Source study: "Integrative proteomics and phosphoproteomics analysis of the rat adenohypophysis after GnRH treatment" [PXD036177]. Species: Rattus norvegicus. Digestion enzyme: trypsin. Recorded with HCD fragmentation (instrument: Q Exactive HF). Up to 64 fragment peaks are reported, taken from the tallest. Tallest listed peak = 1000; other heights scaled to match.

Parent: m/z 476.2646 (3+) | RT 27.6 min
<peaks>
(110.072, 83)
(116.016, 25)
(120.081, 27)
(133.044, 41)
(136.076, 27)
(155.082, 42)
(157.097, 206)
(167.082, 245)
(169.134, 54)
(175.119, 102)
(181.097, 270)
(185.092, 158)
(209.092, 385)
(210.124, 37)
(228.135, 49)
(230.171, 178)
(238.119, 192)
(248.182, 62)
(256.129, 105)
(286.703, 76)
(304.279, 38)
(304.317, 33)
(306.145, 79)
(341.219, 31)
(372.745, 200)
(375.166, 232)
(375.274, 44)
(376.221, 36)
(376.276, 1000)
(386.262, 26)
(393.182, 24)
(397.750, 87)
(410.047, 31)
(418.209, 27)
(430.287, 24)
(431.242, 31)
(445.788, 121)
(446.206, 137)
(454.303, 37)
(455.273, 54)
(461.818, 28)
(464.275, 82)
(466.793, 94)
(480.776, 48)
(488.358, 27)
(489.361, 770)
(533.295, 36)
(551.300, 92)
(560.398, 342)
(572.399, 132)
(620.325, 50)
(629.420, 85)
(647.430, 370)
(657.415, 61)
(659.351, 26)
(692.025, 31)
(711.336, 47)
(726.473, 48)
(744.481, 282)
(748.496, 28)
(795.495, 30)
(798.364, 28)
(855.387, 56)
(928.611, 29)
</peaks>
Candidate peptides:
1. (+229.16)-SFSC(+57.02)SGPVK(+229.16) | 99%
Modified residues: a TMT 6/10/11-plex tag on the N-terminus, carbamidomethylation on C4 and a TMT 6/10/11-plex tag on K9
Chemical formula: C57[13C]8H105N13[15N]2O18S
Monoisotopic mass: 1425.7692 Da
Share of listed intensity explained: 25%
Backbone bonds with an ion: 6 of 8
Source protein: Uncharacterized protein RGD1307907_predicted (Tmem87b, A6HQ39)
Protein positions: 78-86
Peak annotations: 376.276: y1; 230.171: intact tag; 572.399: y3; 551.300: b3; 629.420: y4; 464.275: b2; 286.703: y3(2+); 855.387: b6; 711.336: b4; 133.044: imm(C(cam)); 533.295: b3-H2O; 798.364: b5; 120.081: imm(F)